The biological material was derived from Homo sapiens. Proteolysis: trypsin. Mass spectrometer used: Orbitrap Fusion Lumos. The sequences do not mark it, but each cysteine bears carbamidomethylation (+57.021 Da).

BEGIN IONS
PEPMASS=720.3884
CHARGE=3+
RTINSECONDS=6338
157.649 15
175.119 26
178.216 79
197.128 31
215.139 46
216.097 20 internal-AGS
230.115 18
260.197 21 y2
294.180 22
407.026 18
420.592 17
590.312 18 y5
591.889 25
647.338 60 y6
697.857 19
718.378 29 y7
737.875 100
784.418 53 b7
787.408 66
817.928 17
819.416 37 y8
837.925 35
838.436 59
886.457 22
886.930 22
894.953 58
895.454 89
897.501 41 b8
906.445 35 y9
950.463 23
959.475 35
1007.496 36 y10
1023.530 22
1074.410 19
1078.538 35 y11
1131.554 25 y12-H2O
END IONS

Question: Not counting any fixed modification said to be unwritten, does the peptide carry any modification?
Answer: Nope.

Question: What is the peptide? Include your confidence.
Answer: VKDELQALLAATSTAGSQDIK, probability 99%

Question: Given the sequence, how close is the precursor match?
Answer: The theoretical m/z is 720.3900, which gives an error of -2.2 ppm.